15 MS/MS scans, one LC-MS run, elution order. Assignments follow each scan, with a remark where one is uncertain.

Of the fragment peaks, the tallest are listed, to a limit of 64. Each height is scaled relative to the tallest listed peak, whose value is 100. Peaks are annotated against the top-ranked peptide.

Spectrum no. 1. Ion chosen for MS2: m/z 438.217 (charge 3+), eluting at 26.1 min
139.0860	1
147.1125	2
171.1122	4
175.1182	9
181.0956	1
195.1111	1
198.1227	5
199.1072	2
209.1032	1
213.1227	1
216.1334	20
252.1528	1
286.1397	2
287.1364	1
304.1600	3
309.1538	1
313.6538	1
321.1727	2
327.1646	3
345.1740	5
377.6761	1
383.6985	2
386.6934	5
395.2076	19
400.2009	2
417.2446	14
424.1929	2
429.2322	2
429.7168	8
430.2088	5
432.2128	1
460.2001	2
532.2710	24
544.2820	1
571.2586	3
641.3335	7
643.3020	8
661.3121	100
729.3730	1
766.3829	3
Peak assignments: 175.12: y1; 544.28: y5; 641.33: y6; 321.17: y6 2+; 209.10: b2; 424.19: b4; 571.26: b5; 432.21: prec-H2O 3+
Ranked matches:
1) HATNFTPSGQPR (highly likely)
Calculated mass: 1311.6320 Da | From protein: WD repeat-containing protein 74 (Wdr74, G3IHN4)

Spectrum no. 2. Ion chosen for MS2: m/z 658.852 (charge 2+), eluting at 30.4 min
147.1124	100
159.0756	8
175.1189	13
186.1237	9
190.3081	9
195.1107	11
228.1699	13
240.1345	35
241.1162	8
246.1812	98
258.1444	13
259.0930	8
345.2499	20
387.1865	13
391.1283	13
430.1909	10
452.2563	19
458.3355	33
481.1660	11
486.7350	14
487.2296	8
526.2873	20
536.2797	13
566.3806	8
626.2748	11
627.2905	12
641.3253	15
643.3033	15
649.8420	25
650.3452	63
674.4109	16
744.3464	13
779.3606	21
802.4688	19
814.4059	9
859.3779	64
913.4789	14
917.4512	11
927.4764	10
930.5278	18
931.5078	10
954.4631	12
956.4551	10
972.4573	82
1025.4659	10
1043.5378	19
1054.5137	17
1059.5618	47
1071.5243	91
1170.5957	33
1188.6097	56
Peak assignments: 147.11: y1; 246.18: y2; 345.25: y3; 458.34: y4; 674.41: y6; 802.47: y7; 930.53: y8; 1059.56: y9; 1188.61: y10; 258.14: b2; 387.19: b3; 643.30: b5; 744.35: b6; 859.38: b7; 430.19: b7 2+; 972.46: b8; 486.74: b8 2+; 1071.52: b9; 536.28: b9 2+; 1170.60: b10; 228.17: y2-H2O; 240.13: b2-H2O; 241.12: b2-NH3; 626.27: b5-NH3; 954.46: b8-H2O; 1054.51: b9-NH3; 1043.54: a9; 649.84: prec-H2O 2+; 650.35: prec-NH3 2+; 259.09: EE internal
Ranked matches:
1) KEEQQTDLVVK (almost certain)
Calculated mass: 1315.6983 Da | From protein: HIRA-interacting protein 3 (Hirip3, G3I4I2)

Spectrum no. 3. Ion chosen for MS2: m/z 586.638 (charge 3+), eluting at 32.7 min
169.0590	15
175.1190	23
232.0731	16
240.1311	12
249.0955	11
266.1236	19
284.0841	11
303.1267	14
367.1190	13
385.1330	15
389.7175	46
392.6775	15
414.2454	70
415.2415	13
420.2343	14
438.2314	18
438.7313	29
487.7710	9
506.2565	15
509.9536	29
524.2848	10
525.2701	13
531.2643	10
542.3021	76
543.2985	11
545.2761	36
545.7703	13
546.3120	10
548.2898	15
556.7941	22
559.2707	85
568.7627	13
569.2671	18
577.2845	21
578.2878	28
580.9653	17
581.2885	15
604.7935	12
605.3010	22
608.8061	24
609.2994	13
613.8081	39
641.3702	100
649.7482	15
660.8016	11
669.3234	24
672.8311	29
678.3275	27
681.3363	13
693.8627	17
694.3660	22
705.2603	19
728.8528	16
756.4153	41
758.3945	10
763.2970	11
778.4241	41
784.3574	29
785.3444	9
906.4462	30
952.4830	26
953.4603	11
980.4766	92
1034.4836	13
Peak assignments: 175.12: y1; 414.25: y4; 542.30: y5; 641.37: y6; 778.42: y7; 389.72: y7 2+; 487.77: y9 2+; 509.95: y14 3+; 784.36: b7; 392.68: b7 2+; 980.48: b9; 559.27: b10 2+; 608.81: b11 2+; 672.83: b12 2+; 525.27: y5-NH3; 952.48: a9; 580.97: prec-NH3 3+; 240.13: PAA internal
Ranked matches:
1) DDTQRPAPVHVQPAAR (highly likely)
Calculated mass: 1756.8969 Da

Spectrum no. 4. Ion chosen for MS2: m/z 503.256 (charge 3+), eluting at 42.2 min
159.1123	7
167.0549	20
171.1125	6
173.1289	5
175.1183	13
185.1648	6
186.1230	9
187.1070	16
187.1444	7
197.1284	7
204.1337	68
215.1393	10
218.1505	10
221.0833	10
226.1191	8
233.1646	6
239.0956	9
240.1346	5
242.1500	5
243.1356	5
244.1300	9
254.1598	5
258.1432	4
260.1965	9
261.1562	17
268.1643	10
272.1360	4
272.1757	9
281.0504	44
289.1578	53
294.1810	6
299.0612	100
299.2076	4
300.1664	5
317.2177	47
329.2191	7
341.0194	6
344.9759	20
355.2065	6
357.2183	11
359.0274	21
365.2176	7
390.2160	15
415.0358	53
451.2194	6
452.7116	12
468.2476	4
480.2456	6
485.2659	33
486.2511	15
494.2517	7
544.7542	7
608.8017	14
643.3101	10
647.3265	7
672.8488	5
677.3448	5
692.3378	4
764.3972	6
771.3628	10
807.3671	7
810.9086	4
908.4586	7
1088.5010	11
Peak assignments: 294.18: y2; 365.22: y3; 480.25: y4; 643.31: y5; 771.36: y7; 1088.50: y10; 544.75: y10 2+; 608.80: y11 2+; 672.85: y12 2+
Ranked matches:
1) YKKPGYGAYDAFK (highly likely)
Calculated mass: 1506.7507 Da | From protein: Eukaryotic translation initiation factor 2 subunit 1 (Eif2s1, G3H1M4)

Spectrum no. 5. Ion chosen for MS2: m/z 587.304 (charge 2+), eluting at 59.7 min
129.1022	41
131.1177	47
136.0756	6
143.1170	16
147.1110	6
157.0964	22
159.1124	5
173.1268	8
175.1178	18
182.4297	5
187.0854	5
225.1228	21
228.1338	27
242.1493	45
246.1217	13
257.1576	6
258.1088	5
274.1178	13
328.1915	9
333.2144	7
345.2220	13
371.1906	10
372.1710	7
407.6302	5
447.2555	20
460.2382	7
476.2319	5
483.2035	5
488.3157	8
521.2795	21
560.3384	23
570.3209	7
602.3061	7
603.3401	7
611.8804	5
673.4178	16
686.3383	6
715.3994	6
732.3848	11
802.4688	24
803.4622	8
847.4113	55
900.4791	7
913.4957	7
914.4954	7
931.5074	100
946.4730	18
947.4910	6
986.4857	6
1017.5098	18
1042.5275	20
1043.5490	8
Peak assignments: 175.12: y1; 488.32: y4; 603.34: y5; 732.38: y6; 847.41: y7; 946.47: y8; 1017.51: y9; 157.10: b2; 228.13: b3; 129.10: a2
Ranked matches:
1) GVAVDEDIVTR (highly likely)
Calculated mass: 1172.6037 Da

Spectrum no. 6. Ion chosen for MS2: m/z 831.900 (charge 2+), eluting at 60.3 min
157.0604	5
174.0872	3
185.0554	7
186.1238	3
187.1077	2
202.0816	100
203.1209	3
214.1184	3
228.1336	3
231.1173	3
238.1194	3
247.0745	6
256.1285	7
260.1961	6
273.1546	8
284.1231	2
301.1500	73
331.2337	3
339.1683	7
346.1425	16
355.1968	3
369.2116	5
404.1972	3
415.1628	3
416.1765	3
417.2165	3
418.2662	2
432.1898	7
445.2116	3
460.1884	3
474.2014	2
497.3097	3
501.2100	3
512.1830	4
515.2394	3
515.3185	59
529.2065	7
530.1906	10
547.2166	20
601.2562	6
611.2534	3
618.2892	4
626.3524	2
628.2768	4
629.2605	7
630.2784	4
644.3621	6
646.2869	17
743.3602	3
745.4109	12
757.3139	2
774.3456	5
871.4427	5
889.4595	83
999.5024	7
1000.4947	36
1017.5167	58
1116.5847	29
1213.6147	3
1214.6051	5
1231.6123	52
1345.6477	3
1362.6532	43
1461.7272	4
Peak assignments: 260.20: y2; 331.23: y3; 418.27: y4; 515.32: y5; 644.36: y6; 745.41: y7; 889.46: y9; 1017.52: y10; 1116.58: y11; 1231.61: y12; 1362.65: y13; 1461.73: y14; 202.08: b2; 301.15: b3; 432.19: b4; 547.22: b5; 646.29: b6; 774.35: b7; 497.31: y5-H2O; 626.35: y6-H2O; 871.44: y9-H2O; 999.50: y10-H2O; 1000.49: y10-NH3; 1213.61: y12-H2O; 185.06: b2-NH3; 284.12: b3-NH3; 415.16: b4-NH3; 529.21: b5-H2O; 530.19: b5-NH3; 628.28: b6-H2O; 629.26: b6-NH3; 757.31: b7-NH3; 174.09: a2; 273.15: a3; 404.20: a4; 618.29: a6; 186.12: NV-CO internal; 203.12: VM-CO internal; 214.12: NV internal; 228.13: VQ internal; 231.12: VM internal; 238.12: PSA-H2O internal; 247.07: MD internal; 256.13: PSA internal; 346.14: VMD internal; 369.21: PSAI internal; 445.21: VMDV internal; 460.19: NVMD internal; 474.20: MDVQ internal
Ranked matches:
1) SNVMDVQGSTEPSAIK (almost certain)
Calculated mass: 1661.7931 Da

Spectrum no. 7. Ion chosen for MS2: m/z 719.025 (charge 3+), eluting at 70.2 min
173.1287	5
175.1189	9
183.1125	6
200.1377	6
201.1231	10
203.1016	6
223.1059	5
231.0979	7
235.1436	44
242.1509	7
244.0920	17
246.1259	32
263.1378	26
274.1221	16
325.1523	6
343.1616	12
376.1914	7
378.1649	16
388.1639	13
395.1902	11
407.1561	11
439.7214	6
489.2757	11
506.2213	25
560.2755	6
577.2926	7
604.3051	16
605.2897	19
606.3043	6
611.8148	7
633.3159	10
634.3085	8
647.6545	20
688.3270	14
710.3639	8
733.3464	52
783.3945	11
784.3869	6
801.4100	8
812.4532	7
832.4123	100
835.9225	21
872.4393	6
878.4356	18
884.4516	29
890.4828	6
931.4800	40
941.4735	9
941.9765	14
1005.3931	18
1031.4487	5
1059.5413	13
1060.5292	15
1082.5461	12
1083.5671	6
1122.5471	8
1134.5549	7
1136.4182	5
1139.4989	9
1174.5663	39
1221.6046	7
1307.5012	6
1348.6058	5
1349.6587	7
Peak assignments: 577.29: y5; 634.31: y6; 878.44: y8; 439.72: y8 2+; 1122.55: y10; 835.92: y15 2+; 884.45: y16 2+; 941.47: y17 2+; 274.12: b2; 388.16: b3; 246.13: a2; 941.98: y17 2+ isotope
Ranked matches:
1) C[Carbamidomethyl]LNPPPKPEPFPFGQSSQK (highly likely)
Calculated mass: 2154.0568 Da

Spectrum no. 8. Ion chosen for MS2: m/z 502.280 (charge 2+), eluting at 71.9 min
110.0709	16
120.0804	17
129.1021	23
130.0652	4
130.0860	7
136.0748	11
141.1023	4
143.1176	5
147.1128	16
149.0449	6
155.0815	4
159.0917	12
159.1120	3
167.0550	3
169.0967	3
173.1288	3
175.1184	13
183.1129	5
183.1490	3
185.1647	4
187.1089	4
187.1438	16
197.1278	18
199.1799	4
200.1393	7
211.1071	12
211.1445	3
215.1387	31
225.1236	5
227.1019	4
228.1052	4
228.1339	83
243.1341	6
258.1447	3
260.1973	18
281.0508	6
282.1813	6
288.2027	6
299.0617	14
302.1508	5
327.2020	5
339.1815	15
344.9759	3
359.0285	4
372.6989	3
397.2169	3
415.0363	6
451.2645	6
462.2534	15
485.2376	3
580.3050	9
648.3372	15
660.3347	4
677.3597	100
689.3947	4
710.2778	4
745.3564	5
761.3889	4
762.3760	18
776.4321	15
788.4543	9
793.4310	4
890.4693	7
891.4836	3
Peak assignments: 175.12: y1; 288.20: y2; 451.26: y3; 580.31: y4; 677.36: y5; 339.18: y5 2+; 776.43: y6; 890.47: y7; 228.13: b2; 327.20: b3; 660.33: y5-NH3; 211.11: b2-NH3; 200.14: a2; 197.13: VP internal; 227.10: PE internal; 136.07: Y immonium
Ranked matches:
1) LNVPEYLR (almost certain)
Calculated mass: 1002.5498 Da

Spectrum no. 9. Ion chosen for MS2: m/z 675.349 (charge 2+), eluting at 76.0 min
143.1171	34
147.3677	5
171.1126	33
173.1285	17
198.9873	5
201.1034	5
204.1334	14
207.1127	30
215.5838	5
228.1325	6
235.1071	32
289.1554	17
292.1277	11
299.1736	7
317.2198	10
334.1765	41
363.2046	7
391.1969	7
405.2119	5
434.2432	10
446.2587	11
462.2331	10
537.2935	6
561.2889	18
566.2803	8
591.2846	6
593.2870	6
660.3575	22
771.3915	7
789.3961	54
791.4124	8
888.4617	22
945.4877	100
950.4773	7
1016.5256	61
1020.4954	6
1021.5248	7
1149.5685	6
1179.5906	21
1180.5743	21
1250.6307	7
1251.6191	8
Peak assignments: 204.13: y2; 317.22: y3; 446.26: y4; 561.29: y5; 660.36: y6; 789.40: y7; 888.46: y8; 945.49: y9; 1016.53: y10; 1179.59: y11; 1250.63: y12; 171.11: b2; 334.18: b3; 405.21: b4; 462.23: b5; 771.39: b8-H2O; 143.12: a2; 207.11: AY-CO internal; 228.13: AGV internal; 235.11: AY internal; 292.13: YAG internal; 391.20: YAGV internal
Ranked matches:
1) VAYAGVEVDELGK (almost certain)
Calculated mass: 1348.6874 Da | From protein: Phosphatidylethanolamine-binding protein 1 (Pebp1, A0A8C2MPJ6)

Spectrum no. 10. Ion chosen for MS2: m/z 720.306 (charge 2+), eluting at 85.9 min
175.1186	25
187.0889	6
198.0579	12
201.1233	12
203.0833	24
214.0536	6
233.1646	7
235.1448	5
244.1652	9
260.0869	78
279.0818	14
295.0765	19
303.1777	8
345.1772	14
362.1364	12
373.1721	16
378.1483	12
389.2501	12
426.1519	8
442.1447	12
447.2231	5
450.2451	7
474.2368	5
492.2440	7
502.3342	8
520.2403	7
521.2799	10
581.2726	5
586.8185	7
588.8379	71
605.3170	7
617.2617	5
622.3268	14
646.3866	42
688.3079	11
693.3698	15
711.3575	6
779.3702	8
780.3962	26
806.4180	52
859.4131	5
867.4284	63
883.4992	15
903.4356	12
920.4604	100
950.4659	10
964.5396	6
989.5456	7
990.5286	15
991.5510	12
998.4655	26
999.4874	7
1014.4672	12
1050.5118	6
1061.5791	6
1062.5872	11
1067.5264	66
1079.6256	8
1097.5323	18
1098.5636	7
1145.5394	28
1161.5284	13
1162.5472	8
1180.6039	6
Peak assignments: 175.12: y1; 303.18: y2; 450.25: y3; 521.28: y4; 622.33: y5; 693.37: y6; 780.40: y7; 867.43: y8; 1014.47: y9; 1161.53: y10; 581.27: y10 2+; 279.08: b2; 426.15: b3; 950.47: y9-CH4SO; 1097.53: y10-CH4SO; 688.31: prec-CH4SO 2+; 442.14: M[Oxidation]FM[Oxidation] internal
Ranked matches:
1) MM[Oxidation]FM[Oxidation]SSATAFQR (about even)
2) M[Oxidation]MFM[Oxidation]SSATAFQR (about even)
3) M[Oxidation]M[Oxidation]FMSSATAFQR (less likely)
Same sequence; the site is what is uncertain.
Another precursor seems to contribute: SGDLFNC[Carbamidomethyl]GSLTIR (2+), giving 260.09: b3; 373.17: b4; 389.25: y3; 502.33: y4; 520.24: b5; 646.39: y6; 806.42: y7; 920.46: y8; 1067.53: y9

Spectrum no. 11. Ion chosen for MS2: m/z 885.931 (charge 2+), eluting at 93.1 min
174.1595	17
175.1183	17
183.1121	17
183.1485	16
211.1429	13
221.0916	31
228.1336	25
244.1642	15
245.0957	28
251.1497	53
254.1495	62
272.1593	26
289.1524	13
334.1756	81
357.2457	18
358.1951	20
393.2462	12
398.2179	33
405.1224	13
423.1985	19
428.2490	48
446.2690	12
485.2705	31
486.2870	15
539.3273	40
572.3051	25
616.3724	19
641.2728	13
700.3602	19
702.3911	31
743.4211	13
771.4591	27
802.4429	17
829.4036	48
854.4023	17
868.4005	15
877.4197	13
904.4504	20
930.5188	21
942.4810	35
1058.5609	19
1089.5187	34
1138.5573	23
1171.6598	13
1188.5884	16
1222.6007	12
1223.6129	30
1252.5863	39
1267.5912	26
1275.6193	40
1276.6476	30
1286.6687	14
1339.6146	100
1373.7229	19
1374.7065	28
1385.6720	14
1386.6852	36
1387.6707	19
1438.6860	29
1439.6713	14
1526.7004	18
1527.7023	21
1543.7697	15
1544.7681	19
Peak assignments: 244.16: y2; 428.25: y4; 485.27: y5; 829.40: y8; 1527.70: b15; 877.42: prec-NH3 2+
Ranked matches:
1) QTNGNNSLISEQGPSPK (highly likely)
Calculated mass: 1769.8544 Da

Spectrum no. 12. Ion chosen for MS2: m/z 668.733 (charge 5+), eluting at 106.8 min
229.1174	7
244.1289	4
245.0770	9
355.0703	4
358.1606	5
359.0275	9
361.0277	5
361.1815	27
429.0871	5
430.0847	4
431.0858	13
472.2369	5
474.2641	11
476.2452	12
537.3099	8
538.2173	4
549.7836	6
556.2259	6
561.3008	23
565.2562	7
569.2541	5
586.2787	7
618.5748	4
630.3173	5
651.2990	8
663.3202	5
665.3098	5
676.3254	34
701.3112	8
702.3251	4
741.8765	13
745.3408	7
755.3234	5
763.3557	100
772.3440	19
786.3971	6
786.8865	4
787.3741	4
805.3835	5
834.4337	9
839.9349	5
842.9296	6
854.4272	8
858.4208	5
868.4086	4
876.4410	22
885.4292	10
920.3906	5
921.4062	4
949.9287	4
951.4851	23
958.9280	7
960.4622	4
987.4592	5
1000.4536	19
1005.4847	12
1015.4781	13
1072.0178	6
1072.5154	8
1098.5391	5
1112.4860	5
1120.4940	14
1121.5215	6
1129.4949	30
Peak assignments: 854.43: y7; 951.49: y8; 476.25: y8 2+; 1098.54: y9; 549.78: y9 2+; 868.41: b8; 958.93: b18 2+; 1015.48: b19 2+; 1072.02: b20 2+; 921.41: b17-H2O 2+; 949.93: b18-H2O 2+; 1072.52: b20 2+ isotope
Ranked matches:
1) SGPQDHVFVYFTDHGATGLLVFPNEDLHVK (about even)
Another precursor seems to contribute: DKDLNDALDELSDSLGER (3+), giving 244.13: b2; 361.18: y3; 472.24: b4; 474.26: y4; 561.30: y5; 586.28: b5; 676.33: y6; 701.31: b6; 763.36: y7; 772.34: b7; 876.44: y8; 885.43: b8; 1000.45: b9; 1005.48: y9; 1129.49: b10

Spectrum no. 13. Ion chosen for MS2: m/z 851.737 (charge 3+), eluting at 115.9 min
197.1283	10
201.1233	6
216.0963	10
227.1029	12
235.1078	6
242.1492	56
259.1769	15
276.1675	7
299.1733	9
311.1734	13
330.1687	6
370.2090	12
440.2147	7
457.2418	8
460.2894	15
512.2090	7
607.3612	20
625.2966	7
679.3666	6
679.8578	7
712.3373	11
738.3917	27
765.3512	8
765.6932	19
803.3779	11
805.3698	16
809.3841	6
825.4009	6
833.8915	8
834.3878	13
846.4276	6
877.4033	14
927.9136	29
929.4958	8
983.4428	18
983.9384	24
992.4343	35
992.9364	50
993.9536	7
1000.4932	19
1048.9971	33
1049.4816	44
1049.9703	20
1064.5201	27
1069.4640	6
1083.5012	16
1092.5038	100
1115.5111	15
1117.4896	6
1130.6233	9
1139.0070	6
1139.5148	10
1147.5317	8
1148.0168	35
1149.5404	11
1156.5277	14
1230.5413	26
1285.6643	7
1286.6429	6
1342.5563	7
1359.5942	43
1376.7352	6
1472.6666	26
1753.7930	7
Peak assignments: 276.17: y2; 460.29: y4; 607.36: y5; 738.39: y6; 1000.49: y8; 1115.51: y9; 1230.54: y10; 1359.59: y11; 1472.67: y12; 805.37: y13 2+; 833.89: y14 2+; 1753.79: y15; 877.40: y15 2+; 927.91: y16 2+; 992.43: y17 2+; 1049.00: y18 2+; 1092.50: y19 2+; 1156.53: y20 2+; 242.15: b3; 370.21: b4; 457.24: b5; 1139.51: b21 2+; 1342.56: y11-NH3; 983.44: y17-H2O 2+; 983.94: y17-NH3 2+; 1083.50: y19-H2O 2+; 1147.53: y20-H2O 2+; 1148.02: y20-NH3 2+; 440.21: b5-NH3; 1064.52: b11-NH3; 201.12: SL internal; 216.10: QS internal; 299.17: GLQ internal; 330.17: SLE internal; 834.39: y14 2+ isotope; 992.94: y17 2+ isotope
Ranked matches:
1) AGLQSLETSGHLEDDFDMFALTR (almost certain)
Calculated mass: 2552.1853 Da | From protein: Target of Myb protein 1 isoform X1 (Tom1, A0A9J7FQP2)

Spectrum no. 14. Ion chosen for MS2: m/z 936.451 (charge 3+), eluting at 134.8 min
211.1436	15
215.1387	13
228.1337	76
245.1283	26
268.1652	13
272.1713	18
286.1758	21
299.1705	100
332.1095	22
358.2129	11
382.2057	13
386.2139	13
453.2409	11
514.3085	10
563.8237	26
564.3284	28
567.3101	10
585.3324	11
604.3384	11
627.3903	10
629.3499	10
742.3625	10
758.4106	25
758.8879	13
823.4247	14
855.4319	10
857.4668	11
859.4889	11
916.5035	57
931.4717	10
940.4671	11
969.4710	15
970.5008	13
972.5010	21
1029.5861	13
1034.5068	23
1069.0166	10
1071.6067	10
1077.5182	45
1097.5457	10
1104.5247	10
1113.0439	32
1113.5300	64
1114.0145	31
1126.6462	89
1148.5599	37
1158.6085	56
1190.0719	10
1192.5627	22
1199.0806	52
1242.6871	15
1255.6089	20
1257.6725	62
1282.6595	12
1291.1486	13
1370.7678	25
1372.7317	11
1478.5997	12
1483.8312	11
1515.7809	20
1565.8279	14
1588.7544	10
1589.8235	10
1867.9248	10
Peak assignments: 859.49: y7; 916.50: y8; 1029.59: y9; 1126.65: y10; 563.82: y10 2+; 1257.67: y11; 629.35: y11 2+; 1372.73: y12; 742.36: y13-H2O 2+; 564.33: y10 2+ isotope
Ranked matches:
1) FSEPFYTYAISEDMPIGTEIDLIR (highly likely)
Calculated mass: 2806.3411 Da

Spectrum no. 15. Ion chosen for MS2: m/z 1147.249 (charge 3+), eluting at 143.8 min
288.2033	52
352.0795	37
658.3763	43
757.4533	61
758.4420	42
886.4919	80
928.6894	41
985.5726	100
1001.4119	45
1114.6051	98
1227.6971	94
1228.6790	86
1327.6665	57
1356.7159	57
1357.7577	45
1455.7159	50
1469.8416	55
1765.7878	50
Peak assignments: 288.20: y2; 658.38: y5; 757.45: y6; 886.49: y7; 985.57: y8; 1114.61: y9; 1227.70: y10; 1356.72: y11; 1469.84: y12; 1327.67: b11
Ranked matches:
1) KLEELMQQLDVQADEEALELEVEVEQLLR (highly likely)
Calculated mass: 3438.7440 Da | From protein: RAB6-interacting golgin (Gorab, G3HPM4)

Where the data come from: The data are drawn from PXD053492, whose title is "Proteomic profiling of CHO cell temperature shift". The biological source of the sample is Cricetulus griseus. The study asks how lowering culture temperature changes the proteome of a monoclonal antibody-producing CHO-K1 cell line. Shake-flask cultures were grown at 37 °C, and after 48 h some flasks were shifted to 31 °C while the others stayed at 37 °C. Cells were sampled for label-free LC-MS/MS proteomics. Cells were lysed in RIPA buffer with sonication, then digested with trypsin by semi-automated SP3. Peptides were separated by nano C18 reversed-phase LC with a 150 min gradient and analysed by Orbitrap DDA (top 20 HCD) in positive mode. Recorded for this sample: strain: CHO-K1 (monoclonal antibody producing); material: cells; medium: SFM-II; treatment: temperature shift to 31 °C. Digestion of the proteins employed trypsin. Mass spectrometer Orbitrap Eclipse, fragmentation HCD.